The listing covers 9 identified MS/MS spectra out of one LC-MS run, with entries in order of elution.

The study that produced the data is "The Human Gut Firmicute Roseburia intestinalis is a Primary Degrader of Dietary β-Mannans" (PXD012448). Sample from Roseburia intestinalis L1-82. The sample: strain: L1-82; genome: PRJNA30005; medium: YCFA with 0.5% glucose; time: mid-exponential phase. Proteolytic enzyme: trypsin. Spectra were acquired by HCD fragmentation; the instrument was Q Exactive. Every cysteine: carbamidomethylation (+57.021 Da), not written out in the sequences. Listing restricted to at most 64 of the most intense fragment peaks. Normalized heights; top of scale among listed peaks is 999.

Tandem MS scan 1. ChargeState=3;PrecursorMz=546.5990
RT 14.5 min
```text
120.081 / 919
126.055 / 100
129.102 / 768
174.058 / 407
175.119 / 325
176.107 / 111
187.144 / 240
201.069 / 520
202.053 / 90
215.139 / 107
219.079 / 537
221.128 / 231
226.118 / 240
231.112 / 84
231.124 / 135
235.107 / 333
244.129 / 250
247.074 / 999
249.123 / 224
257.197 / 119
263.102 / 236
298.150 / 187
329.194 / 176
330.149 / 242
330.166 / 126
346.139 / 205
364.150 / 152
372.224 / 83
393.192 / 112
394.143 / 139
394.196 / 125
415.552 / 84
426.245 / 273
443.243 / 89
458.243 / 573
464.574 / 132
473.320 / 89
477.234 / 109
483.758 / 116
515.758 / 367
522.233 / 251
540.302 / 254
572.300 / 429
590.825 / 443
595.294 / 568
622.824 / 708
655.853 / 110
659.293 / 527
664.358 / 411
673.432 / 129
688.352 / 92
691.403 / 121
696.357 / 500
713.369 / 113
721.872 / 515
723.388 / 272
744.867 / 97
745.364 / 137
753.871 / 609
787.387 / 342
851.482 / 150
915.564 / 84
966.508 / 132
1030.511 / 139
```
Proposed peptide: MDFTLDKKHEM[Oxidation]AR
Est. probability: 99%
Molecular formula: C69H112N20O22S2
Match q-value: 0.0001
Organism: Roseburia intestinalis
Fragment annotation:
```text
120.081 / 919 = imm(F)
126.055 / 100 = ?
129.102 / 768 = ?
174.058 / 407 = ?
175.119 / 325 = y1+
176.107 / 111 = ?
187.144 / 240 = internal TL-CO
201.069 / 520 = ?
202.053 / 90 = ?
215.139 / 107 = internal TL
219.079 / 537 = a2+
221.128 / 231 = internal FT-CO
226.118 / 240 = ?
231.112 / 84 = internal FT-H2O
231.124 / 135 = ?
235.107 / 333 = internal DF-CO
244.129 / 250 = internal DK
247.074 / 999 = b2+
249.123 / 224 = internal FT
257.197 / 119 = internal KK
263.102 / 236 = internal DF
298.150 / 187 = y5-CH4SO++
329.194 / 176 = y3-CH4SO+
330.149 / 242 = y5++
330.166 / 126 = internal TLD
346.139 / 205 = internal DFT-H2O
364.150 / 152 = internal DFT
372.224 / 83 = internal DKK
393.192 / 112 = y3+
394.143 / 139 = b3+
394.196 / 125 = y6++
415.552 / 84 = y10+++
426.245 / 273 = y7-CH4SO++
443.243 / 89 = ?
458.243 / 573 = y7++
464.574 / 132 = y11+++
473.320 / 89 = ?
477.234 / 109 = internal DFTL
483.758 / 116 = y8-CH4SO++
515.758 / 367 = y8++
522.233 / 251 = y4+
540.302 / 254 = y9-CH4SO++
572.300 / 429 = y9++
590.825 / 443 = y10-CH4SO++
595.294 / 568 = y5-CH4SO+
622.824 / 708 = y10++
655.853 / 110 = ?
659.293 / 527 = y5+
664.358 / 411 = y11-CH4SO++
673.432 / 129 = ?
688.352 / 92 = ?
691.403 / 121 = ?
696.357 / 500 = y11++
713.369 / 113 = ?
721.872 / 515 = y12-CH4SO++
723.388 / 272 = y6-CH4SO+
744.867 / 97 = y12-H2O++
745.364 / 137 = y12-NH3++
753.871 / 609 = y12++
787.387 / 342 = y6+
851.482 / 150 = y7-CH4SO+
915.564 / 84 = ?
966.508 / 132 = y8-CH4SO+
1030.511 / 139 = y8+
```

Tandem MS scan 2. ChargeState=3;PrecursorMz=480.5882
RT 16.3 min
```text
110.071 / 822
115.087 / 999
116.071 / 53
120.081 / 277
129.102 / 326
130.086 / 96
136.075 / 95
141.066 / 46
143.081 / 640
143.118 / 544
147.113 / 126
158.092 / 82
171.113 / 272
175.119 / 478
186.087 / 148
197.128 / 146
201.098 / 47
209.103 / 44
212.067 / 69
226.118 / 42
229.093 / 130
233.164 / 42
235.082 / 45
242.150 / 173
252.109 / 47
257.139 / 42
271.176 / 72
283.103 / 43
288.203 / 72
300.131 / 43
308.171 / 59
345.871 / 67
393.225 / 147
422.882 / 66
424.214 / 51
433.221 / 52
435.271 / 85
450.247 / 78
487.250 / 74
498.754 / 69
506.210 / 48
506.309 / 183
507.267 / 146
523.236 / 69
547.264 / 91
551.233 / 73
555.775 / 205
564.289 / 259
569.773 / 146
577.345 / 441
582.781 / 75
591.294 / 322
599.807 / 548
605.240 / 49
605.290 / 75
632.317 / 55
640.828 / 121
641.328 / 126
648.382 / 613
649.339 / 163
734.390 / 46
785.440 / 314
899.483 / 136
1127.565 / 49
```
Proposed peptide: AAVANNNHAAAFIR
Est. probability: 99%
Molecular formula: C62H98N22O18
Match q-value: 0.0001
Fragment annotation:
```text
110.071 / 822 = imm(H)
115.087 / 999 = a2+
116.071 / 53 = ?
120.081 / 277 = imm(F)
129.102 / 326 = ?
130.086 / 96 = ?
136.075 / 95 = ?
141.066 / 46 = ?
143.081 / 640 = b2+
143.118 / 544 = internal AV-CO
147.113 / 126 = ?
158.092 / 82 = y1-NH3+
171.113 / 272 = internal AV
175.119 / 478 = y1+
186.087 / 148 = internal AN
197.128 / 146 = ?
201.098 / 47 = internal NN-CO
209.103 / 44 = internal HA
212.067 / 69 = ?
226.118 / 42 = ?
229.093 / 130 = internal NN
233.164 / 42 = ?
235.082 / 45 = ?
242.150 / 173 = b3+
252.109 / 47 = internal NH
257.139 / 42 = ?
271.176 / 72 = y2-NH3+
283.103 / 43 = ?
288.203 / 72 = y2+
300.131 / 43 = internal ANN
308.171 / 59 = ?
345.871 / 67 = ?
393.225 / 147 = y7++
422.882 / 66 = ?
424.214 / 51 = ?
433.221 / 52 = ?
435.271 / 85 = y3+
450.247 / 78 = y8++
487.250 / 74 = ?
498.754 / 69 = y9-NH3++
506.210 / 48 = ?
506.309 / 183 = y4+
507.267 / 146 = y9++
523.236 / 69 = ?
547.264 / 91 = ?
551.233 / 73 = ?
555.775 / 205 = y10-NH3++
564.289 / 259 = y10++
569.773 / 146 = ?
577.345 / 441 = y5+
582.781 / 75 = ?
591.294 / 322 = y11-NH3++
599.807 / 548 = y11++
605.240 / 49 = ?
605.290 / 75 = ?
632.317 / 55 = ?
640.828 / 121 = y12-NH3++
641.328 / 126 = y12-NH3++ 13C
648.382 / 613 = y6+
649.339 / 163 = y12++
734.390 / 46 = ?
785.440 / 314 = y7+
899.483 / 136 = y8+
1127.565 / 49 = y10+
```

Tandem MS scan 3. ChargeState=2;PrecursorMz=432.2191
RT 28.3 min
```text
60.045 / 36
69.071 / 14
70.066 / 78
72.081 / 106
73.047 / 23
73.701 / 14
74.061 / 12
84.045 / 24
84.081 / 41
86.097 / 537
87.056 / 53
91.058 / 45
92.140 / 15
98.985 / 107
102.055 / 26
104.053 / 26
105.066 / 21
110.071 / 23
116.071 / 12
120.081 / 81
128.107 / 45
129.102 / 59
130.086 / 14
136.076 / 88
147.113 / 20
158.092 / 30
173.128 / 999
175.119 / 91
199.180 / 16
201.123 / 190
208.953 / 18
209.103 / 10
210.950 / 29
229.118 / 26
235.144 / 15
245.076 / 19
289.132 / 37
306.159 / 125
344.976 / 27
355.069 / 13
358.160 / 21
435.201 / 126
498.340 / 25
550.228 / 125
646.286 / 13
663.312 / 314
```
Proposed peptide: SILDEMR
Est. probability: 99%
Molecular formula: C35H62N10O13S
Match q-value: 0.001
Fragment annotation:
```text
60.045 / 36 = a1+
69.071 / 14 = ?
70.066 / 78 = ?
72.081 / 106 = ?
73.047 / 23 = ?
73.701 / 14 = ?
74.061 / 12 = ?
84.045 / 24 = imm(E-H2O)
84.081 / 41 = ?
86.097 / 537 = imm(L/I)
87.056 / 53 = ?
91.058 / 45 = ?
92.140 / 15 = ?
98.985 / 107 = ?
102.055 / 26 = imm(E)
104.053 / 26 = imm(M)
105.066 / 21 = ?
110.071 / 23 = ?
116.071 / 12 = ?
120.081 / 81 = ?
128.107 / 45 = ?
129.102 / 59 = ?
130.086 / 14 = ?
136.076 / 88 = ?
147.113 / 20 = ?
158.092 / 30 = y1-NH3+
173.128 / 999 = a2+
175.119 / 91 = y1+
199.180 / 16 = ?
201.123 / 190 = b2+
208.953 / 18 = ?
209.103 / 10 = ?
210.950 / 29 = ?
229.118 / 26 = internal LD
235.144 / 15 = ?
245.076 / 19 = internal DE
289.132 / 37 = y2-NH3+
306.159 / 125 = y2+
344.976 / 27 = ?
355.069 / 13 = ?
358.160 / 21 = internal LDE
435.201 / 126 = y3+
498.340 / 25 = ?
550.228 / 125 = y4+
646.286 / 13 = y5-NH3+
663.312 / 314 = y5+
```

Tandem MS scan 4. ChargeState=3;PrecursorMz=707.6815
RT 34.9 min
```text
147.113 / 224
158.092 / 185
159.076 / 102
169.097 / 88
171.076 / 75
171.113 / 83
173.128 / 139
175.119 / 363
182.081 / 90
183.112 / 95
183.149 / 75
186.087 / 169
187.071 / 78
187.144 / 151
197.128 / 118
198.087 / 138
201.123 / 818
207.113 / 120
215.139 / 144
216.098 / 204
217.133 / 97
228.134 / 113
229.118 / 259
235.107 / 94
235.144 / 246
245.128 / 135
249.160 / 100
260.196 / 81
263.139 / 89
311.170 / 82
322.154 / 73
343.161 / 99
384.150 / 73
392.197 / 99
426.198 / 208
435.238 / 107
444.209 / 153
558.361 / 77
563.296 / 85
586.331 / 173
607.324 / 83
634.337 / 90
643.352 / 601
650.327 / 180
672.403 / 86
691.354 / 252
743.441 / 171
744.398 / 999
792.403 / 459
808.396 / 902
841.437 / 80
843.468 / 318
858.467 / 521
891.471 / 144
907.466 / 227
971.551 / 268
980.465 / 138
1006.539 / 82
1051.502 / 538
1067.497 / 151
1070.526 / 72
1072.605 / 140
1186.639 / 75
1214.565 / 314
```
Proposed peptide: KSPFFMNAGAYVTGSQLM[Oxidation]R
Est. probability: 99%
Molecular formula: C94H145N25O27S2
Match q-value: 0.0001
Fragment annotation:
```text
147.113 / 224 = ?
158.092 / 185 = y1-NH3+
159.076 / 102 = ?
169.097 / 88 = ?
171.076 / 75 = ?
171.113 / 83 = ?
173.128 / 139 = ?
175.119 / 363 = y1+
182.081 / 90 = ?
183.112 / 95 = ?
183.149 / 75 = ?
186.087 / 169 = ?
187.071 / 78 = ?
187.144 / 151 = ?
197.128 / 118 = ?
198.087 / 138 = ?
201.123 / 818 = ?
207.113 / 120 = ?
215.139 / 144 = ?
216.098 / 204 = ?
217.133 / 97 = ?
228.134 / 113 = ?
229.118 / 259 = ?
235.107 / 94 = ?
235.144 / 246 = ?
245.128 / 135 = ?
249.160 / 100 = ?
260.196 / 81 = ?
263.139 / 89 = ?
311.170 / 82 = ?
322.154 / 73 = y2+
343.161 / 99 = ?
384.150 / 73 = ?
392.197 / 99 = internal PFF
426.198 / 208 = ?
435.238 / 107 = y3+
444.209 / 153 = ?
558.361 / 77 = ?
563.296 / 85 = y4+
586.331 / 173 = y5-CH4SO+
607.324 / 83 = b5+
634.337 / 90 = ?
643.352 / 601 = y6-CH4SO+
650.327 / 180 = y5+
672.403 / 86 = ?
691.354 / 252 = ?
743.441 / 171 = ?
744.398 / 999 = y7-CH4SO+
792.403 / 459 = ?
808.396 / 902 = y7+
841.437 / 80 = ?
843.468 / 318 = y8-CH4SO+
858.467 / 521 = ?
891.471 / 144 = ?
907.466 / 227 = y8+
971.551 / 268 = ?
980.465 / 138 = b9+
1006.539 / 82 = ?
1051.502 / 538 = b10+
1067.497 / 151 = ?
1070.526 / 72 = y9+
1072.605 / 140 = ?
1186.639 / 75 = ?
1214.565 / 314 = b11+
```

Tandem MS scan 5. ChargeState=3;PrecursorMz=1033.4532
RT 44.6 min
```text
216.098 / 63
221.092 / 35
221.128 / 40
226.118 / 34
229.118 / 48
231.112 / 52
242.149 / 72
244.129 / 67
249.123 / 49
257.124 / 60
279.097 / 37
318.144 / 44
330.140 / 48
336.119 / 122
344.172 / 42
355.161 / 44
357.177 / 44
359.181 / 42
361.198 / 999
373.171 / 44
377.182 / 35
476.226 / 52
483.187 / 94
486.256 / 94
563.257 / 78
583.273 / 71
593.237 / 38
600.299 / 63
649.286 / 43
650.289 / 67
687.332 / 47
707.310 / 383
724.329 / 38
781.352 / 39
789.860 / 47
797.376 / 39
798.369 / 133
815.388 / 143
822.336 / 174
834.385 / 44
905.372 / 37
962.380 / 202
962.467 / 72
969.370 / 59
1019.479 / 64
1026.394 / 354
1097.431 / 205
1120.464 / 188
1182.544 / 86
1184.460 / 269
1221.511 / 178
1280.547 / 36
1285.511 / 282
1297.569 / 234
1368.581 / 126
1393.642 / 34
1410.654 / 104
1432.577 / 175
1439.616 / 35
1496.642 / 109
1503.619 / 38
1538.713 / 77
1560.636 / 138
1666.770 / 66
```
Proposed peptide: KDEINSQFGYDLQGAFTSAGM[Oxidation]DGSSDWR
Est. probability: 99%
Molecular formula: C132H192N36O49S
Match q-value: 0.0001
Organism: Roseburia intestinalis
Fragment annotation:
```text
216.098 / 63 = internal SQ
221.092 / 35 = internal GY
221.128 / 40 = internal FT-CO
226.118 / 34 = b2-H2O+
229.118 / 48 = internal DL
231.112 / 52 = internal FT-H2O
242.149 / 72 = internal LQ
244.129 / 67 = b2+
249.123 / 49 = internal FT
257.124 / 60 = internal QGA
279.097 / 37 = internal YD
318.144 / 44 = ?
330.140 / 48 = internal NSQ
336.119 / 122 = internal GYD
344.172 / 42 = b6++
355.161 / 44 = b3-H2O+
357.177 / 44 = internal EIN
359.181 / 42 = ?
361.198 / 999 = y2+
373.171 / 44 = b3+
377.182 / 35 = internal GAFT
476.226 / 52 = y3+
483.187 / 94 = internal FGYD
486.256 / 94 = b4+
563.257 / 78 = y4+
583.273 / 71 = b5-NH3+
593.237 / 38 = ?
600.299 / 63 = b5+
649.286 / 43 = b11++
650.289 / 67 = y5+
687.332 / 47 = b6+
707.310 / 383 = y6+
724.329 / 38 = ?
781.352 / 39 = ?
789.860 / 47 = b14-NH3++
797.376 / 39 = b7-H2O+
798.369 / 133 = b14++
815.388 / 143 = b7+
822.336 / 174 = y7+
834.385 / 44 = ?
905.372 / 37 = y8-CH4SO+
962.380 / 202 = ?
962.467 / 72 = ?
969.370 / 59 = y8+
1019.479 / 64 = b9+
1026.394 / 354 = y9+
1097.431 / 205 = y10+
1120.464 / 188 = y11-CH4SO+
1182.544 / 86 = b10+
1184.460 / 269 = y11+
1221.511 / 178 = y12-CH4SO+
1280.547 / 36 = b11-NH3+
1285.511 / 282 = y12+
1297.569 / 234 = b11+
1368.581 / 126 = y13-CH4SO+
1393.642 / 34 = ?
1410.654 / 104 = b12+
1432.577 / 175 = y13+
1439.616 / 35 = y14-CH4SO+
1496.642 / 109 = y15-CH4SO+
1503.619 / 38 = y14+
1538.713 / 77 = b13+
1560.636 / 138 = y15+
1666.770 / 66 = b15+
```

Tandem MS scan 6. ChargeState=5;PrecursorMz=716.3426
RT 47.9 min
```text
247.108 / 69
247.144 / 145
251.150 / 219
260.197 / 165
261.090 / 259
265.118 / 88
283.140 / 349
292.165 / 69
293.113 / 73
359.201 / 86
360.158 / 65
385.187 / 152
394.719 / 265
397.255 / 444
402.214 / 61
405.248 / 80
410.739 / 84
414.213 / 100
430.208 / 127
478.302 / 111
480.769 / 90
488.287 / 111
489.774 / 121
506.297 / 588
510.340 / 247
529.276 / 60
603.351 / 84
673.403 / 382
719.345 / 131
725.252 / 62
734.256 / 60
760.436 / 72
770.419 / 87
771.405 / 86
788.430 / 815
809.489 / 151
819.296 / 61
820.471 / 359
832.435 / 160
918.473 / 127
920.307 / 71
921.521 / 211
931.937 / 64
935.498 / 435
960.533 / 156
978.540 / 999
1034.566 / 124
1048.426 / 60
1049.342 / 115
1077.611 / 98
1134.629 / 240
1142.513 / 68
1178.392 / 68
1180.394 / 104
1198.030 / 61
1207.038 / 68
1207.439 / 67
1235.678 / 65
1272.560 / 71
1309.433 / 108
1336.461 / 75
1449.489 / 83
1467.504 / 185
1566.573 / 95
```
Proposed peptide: KYTIPNAFVMEYEEHMDDETGVGTFYLHIK
Est. probability: 99%
Molecular formula: C163H237N37O50S2
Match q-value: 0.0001
Organism: Roseburia intestinalis
Fragment annotation:
```text
247.108 / 69 = internal YT-H2O
247.144 / 145 = internal FV
251.150 / 219 = internal LH
260.197 / 165 = y2+
261.090 / 259 = internal ME
265.118 / 88 = internal YT
283.140 / 349 = internal PNA
292.165 / 69 = b2+
293.113 / 73 = internal EY
359.201 / 86 = b6++
360.158 / 65 = internal VME
385.187 / 152 = ?
394.719 / 265 = b7++
397.255 / 444 = y3+
402.214 / 61 = ?
405.248 / 80 = ?
410.739 / 84 = y6++
414.213 / 100 = internal YLH
430.208 / 127 = internal PNAF
478.302 / 111 = a4+
480.769 / 90 = y8-H2O++
488.287 / 111 = b4-H2O+
489.774 / 121 = y8++
506.297 / 588 = b4+
510.340 / 247 = y4+
529.276 / 60 = internal PNAFV
603.351 / 84 = b5+
673.403 / 382 = y5+
719.345 / 131 = ?
725.252 / 62 = ?
734.256 / 60 = ?
760.436 / 72 = a7+
770.419 / 87 = b7-H2O+
771.405 / 86 = b7-NH3+
788.430 / 815 = b7+
809.489 / 151 = ?
819.296 / 61 = ?
820.471 / 359 = y6+
832.435 / 160 = ?
918.473 / 127 = b8-NH3+
920.307 / 71 = ?
921.521 / 211 = y7+
931.937 / 64 = y16++
935.498 / 435 = b8+
960.533 / 156 = y8-H2O+
978.540 / 999 = y8+
1034.566 / 124 = b9+
1048.426 / 60 = ?
1049.342 / 115 = ?
1077.611 / 98 = y9+
1134.629 / 240 = y10+
1142.513 / 68 = y19++
1178.392 / 68 = ?
1180.394 / 104 = ?
1198.030 / 61 = y20-H2O++
1207.038 / 68 = y20++
1207.439 / 67 = ?
1235.678 / 65 = y11+
1272.560 / 71 = y21++
1309.433 / 108 = ?
1336.461 / 75 = ?
1449.489 / 83 = ?
1467.504 / 185 = ?
1566.573 / 95 = ?
```

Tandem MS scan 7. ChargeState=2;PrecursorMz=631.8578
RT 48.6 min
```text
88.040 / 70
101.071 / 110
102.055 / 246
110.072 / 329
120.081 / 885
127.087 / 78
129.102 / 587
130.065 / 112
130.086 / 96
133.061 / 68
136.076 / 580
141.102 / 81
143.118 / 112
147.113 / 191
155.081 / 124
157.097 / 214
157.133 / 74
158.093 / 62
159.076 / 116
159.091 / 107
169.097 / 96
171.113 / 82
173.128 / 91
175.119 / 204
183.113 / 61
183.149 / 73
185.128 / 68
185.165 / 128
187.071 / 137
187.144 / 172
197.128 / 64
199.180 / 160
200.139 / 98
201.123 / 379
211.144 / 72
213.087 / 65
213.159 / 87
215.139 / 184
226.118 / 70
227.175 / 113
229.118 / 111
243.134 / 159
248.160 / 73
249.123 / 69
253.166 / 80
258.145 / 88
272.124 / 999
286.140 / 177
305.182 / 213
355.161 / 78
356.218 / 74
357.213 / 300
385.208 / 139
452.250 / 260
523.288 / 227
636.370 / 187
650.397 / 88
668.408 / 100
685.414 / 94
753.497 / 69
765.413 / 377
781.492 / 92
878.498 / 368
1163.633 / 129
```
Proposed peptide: VGDIIEIAFGTK
Est. probability: 99%
Molecular formula: C58H95N13O18
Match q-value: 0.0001
Organism: Roseburia intestinalis
Fragment annotation:
```text
88.040 / 70 = imm(D)
101.071 / 110 = ?
102.055 / 246 = imm(E)
110.072 / 329 = ?
120.081 / 885 = imm(F)
127.087 / 78 = ?
129.102 / 587 = a2+
130.065 / 112 = ?
130.086 / 96 = y1-NH3+
133.061 / 68 = ?
136.076 / 580 = ?
141.102 / 81 = ?
143.118 / 112 = ?
147.113 / 191 = y1+
155.081 / 124 = ?
157.097 / 214 = b2+
157.133 / 74 = internal IA-CO
158.093 / 62 = ?
159.076 / 116 = internal GT
159.091 / 107 = ?
169.097 / 96 = ?
171.113 / 82 = ?
173.128 / 91 = ?
175.119 / 204 = ?
183.113 / 61 = ?
183.149 / 73 = ?
185.128 / 68 = internal IA
185.165 / 128 = ?
187.071 / 137 = ?
187.144 / 172 = ?
197.128 / 64 = ?
199.180 / 160 = internal II-CO
200.139 / 98 = ?
201.123 / 379 = internal DI-CO
211.144 / 72 = ?
213.087 / 65 = ?
213.159 / 87 = ?
215.139 / 184 = internal IE-CO
226.118 / 70 = ?
227.175 / 113 = internal II
229.118 / 111 = internal DI
243.134 / 159 = internal IE
248.160 / 73 = y2+
249.123 / 69 = ?
253.166 / 80 = ?
258.145 / 88 = ?
272.124 / 999 = b3+
286.140 / 177 = internal GDI
305.182 / 213 = y3+
355.161 / 78 = ?
356.218 / 74 = internal IIE
357.213 / 300 = a4+
385.208 / 139 = b4+
452.250 / 260 = y4+
523.288 / 227 = y5+
636.370 / 187 = y6+
650.397 / 88 = ?
668.408 / 100 = ?
685.414 / 94 = ?
753.497 / 69 = ?
765.413 / 377 = y7+
781.492 / 92 = ?
878.498 / 368 = y8+
1163.633 / 129 = y11+
```

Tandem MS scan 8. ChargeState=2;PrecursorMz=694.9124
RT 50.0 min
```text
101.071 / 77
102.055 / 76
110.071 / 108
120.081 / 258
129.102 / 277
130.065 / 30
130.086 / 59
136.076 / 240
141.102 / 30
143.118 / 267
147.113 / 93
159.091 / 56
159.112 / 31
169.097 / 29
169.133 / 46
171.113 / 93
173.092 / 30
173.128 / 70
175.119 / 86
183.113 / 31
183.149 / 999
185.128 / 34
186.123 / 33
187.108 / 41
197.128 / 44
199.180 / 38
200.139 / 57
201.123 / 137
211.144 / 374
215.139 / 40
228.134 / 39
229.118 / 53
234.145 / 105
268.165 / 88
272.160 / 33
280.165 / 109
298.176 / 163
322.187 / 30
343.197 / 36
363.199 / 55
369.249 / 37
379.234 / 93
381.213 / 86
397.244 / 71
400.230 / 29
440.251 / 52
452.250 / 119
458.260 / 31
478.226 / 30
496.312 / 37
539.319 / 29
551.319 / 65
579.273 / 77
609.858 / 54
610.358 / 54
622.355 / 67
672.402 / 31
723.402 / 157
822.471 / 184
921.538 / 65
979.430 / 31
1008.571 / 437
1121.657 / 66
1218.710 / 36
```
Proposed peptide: GIPISVVTAVAFSK
Est. probability: 99%
Molecular formula: C65H109N15O18
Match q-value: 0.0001
Fragment annotation:
```text
101.071 / 77 = ?
102.055 / 76 = ?
110.071 / 108 = ?
120.081 / 258 = imm(F)
129.102 / 277 = y1-H2O+
130.065 / 30 = ?
130.086 / 59 = y1-NH3+
136.076 / 240 = ?
141.102 / 30 = ?
143.118 / 267 = a2+
147.113 / 93 = y1+
159.091 / 56 = ?
159.112 / 31 = ?
169.097 / 29 = ?
169.133 / 46 = ?
171.113 / 93 = b2+
173.092 / 30 = ?
173.128 / 70 = ?
175.119 / 86 = ?
183.113 / 31 = ?
183.149 / 999 = ?
185.128 / 34 = ?
186.123 / 33 = ?
187.108 / 41 = ?
197.128 / 44 = ?
199.180 / 38 = ?
200.139 / 57 = ?
201.123 / 137 = ?
211.144 / 374 = ?
215.139 / 40 = ?
228.134 / 39 = ?
229.118 / 53 = ?
234.145 / 105 = y2+
268.165 / 88 = b3+
272.160 / 33 = internal VTA
280.165 / 109 = internal PIS-H2O
298.176 / 163 = internal PIS
322.187 / 30 = ?
343.197 / 36 = internal TAVA
363.199 / 55 = y3-H2O+
369.249 / 37 = ?
379.234 / 93 = ?
381.213 / 86 = y3+
397.244 / 71 = internal PISV
400.230 / 29 = ?
440.251 / 52 = ?
452.250 / 119 = y4+
458.260 / 31 = ?
478.226 / 30 = ?
496.312 / 37 = internal PISVV
539.319 / 29 = ?
551.319 / 65 = y5+
579.273 / 77 = ?
609.858 / 54 = y12++
610.358 / 54 = y12++ 13C
622.355 / 67 = y6+
672.402 / 31 = ?
723.402 / 157 = y7+
822.471 / 184 = y8+
921.538 / 65 = y9+
979.430 / 31 = ?
1008.571 / 437 = y10+
1121.657 / 66 = y11+
1218.710 / 36 = y12+
```

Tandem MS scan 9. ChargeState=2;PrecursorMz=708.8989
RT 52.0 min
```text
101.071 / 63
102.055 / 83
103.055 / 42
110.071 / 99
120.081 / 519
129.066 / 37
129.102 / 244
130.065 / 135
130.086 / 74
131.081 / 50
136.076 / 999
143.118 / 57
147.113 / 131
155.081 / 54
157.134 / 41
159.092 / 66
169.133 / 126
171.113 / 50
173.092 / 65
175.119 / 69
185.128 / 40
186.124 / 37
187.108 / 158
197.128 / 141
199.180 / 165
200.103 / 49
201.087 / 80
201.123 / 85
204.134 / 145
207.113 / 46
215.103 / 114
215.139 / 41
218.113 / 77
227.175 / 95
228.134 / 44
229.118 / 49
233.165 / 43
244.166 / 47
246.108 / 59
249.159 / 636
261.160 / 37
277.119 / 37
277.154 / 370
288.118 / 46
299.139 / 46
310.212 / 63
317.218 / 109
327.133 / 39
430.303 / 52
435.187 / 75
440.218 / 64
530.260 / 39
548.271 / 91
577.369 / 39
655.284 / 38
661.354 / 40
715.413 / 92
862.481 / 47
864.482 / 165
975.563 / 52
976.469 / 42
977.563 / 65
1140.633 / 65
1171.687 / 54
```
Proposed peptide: LYYISAEFLIGK
Est. probability: 90%
Molecular formula: C70H105N13O18
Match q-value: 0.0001
Fragment annotation:
```text
101.071 / 63 = ?
102.055 / 83 = imm(E)
103.055 / 42 = ?
110.071 / 99 = ?
120.081 / 519 = imm(F)
129.066 / 37 = ?
129.102 / 244 = y1-H2O+
130.065 / 135 = ?
130.086 / 74 = y1-NH3+
131.081 / 50 = ?
136.076 / 999 = imm(Y)
143.118 / 57 = internal IG-CO
147.113 / 131 = y1+
155.081 / 54 = ?
157.134 / 41 = ?
159.092 / 66 = ?
169.133 / 126 = ?
171.113 / 50 = internal IG
173.092 / 65 = internal AE-CO
175.119 / 69 = ?
185.128 / 40 = ?
186.124 / 37 = y2-H2O+
187.108 / 158 = y2-NH3+
197.128 / 141 = ?
199.180 / 165 = internal LI-CO
200.103 / 49 = ?
201.087 / 80 = internal AE
201.123 / 85 = internal IS
204.134 / 145 = y2+
207.113 / 46 = ?
215.103 / 114 = ?
215.139 / 41 = ?
218.113 / 77 = ?
227.175 / 95 = internal LI
228.134 / 44 = ?
229.118 / 49 = ?
233.165 / 43 = internal FL-CO
244.166 / 47 = ?
246.108 / 59 = ?
249.159 / 636 = a2+
261.160 / 37 = internal FL
277.119 / 37 = internal EF
277.154 / 370 = b2+
288.118 / 46 = internal SAE
299.139 / 46 = internal YY-CO
310.212 / 63 = ?
317.218 / 109 = y3+
327.133 / 39 = internal YY
430.303 / 52 = y4+
435.187 / 75 = internal SAEF
440.218 / 64 = b3+
530.260 / 39 = ?
548.271 / 91 = ?
577.369 / 39 = y5+
655.284 / 38 = ?
661.354 / 40 = ?
715.413 / 92 = ?
862.481 / 47 = ?
864.482 / 165 = y8+
975.563 / 52 = ?
976.469 / 42 = ?
977.563 / 65 = y9+
1140.633 / 65 = y10+
1171.687 / 54 = ?
```